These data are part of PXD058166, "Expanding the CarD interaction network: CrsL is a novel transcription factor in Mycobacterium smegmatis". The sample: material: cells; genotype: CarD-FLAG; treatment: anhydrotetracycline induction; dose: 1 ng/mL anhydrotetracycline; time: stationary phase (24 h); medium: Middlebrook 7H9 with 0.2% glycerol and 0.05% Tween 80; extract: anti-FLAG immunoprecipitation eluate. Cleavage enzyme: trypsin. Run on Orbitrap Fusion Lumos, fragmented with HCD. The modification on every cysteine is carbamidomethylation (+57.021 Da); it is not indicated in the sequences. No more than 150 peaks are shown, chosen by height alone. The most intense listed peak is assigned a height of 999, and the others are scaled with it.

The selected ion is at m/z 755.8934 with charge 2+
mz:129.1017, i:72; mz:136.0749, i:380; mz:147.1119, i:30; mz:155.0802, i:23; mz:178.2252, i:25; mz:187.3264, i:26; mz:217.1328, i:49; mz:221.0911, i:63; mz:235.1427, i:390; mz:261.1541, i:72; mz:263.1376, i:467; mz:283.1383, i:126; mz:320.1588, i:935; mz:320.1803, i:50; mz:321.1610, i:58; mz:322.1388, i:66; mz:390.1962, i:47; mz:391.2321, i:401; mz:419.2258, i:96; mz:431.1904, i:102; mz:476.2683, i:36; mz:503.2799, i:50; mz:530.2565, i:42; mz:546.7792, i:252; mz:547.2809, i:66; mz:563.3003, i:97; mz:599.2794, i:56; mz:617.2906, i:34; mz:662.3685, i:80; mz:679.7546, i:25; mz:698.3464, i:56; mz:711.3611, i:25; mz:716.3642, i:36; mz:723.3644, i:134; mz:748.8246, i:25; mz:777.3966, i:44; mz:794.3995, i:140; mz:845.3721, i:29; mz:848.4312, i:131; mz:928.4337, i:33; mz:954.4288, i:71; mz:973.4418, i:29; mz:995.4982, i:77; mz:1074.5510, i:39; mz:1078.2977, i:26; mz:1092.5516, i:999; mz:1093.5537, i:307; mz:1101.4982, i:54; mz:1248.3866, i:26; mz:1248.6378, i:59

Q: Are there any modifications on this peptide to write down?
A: No, none to report.

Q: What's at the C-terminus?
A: Lysine, K.

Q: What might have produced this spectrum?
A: VYGVPFADVSVTEK, 99%

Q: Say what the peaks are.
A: 147.11 (y1); 476.27 (y4); 563.30 (y5); 662.37 (y6); 777.40 (y7); 848.43 (y8); 995.50 (y9); 1092.55 (y10); 546.78 (y10 2+); 1248.64 (y12); 263.14 (b2); 320.16 (b3); 419.23 (b4); 129.10 (y1-H2O); 235.14 (a2); 391.23 (a4); 221.09 (int YG); 431.19 (int PFAD); 530.26 (int PFADV); 617.29 (int PFADVS); 136.07 (imm(Y)); 321.16 (b3 isotope); 547.28 (y10 2+ isotope); 1093.55 (y10 isotope)
Apparently also in the isolation window: SAYPGQITSNM[Oxidation]FCAGYLEGGK, 3+, precursor 756.34. Ions: 261.15 (y3); 322.14 (b3); 390.20 (y4); 503.28 (y5); 723.36 (y7); 794.40 (y8); 954.43 (y9); 1101.50 (y10)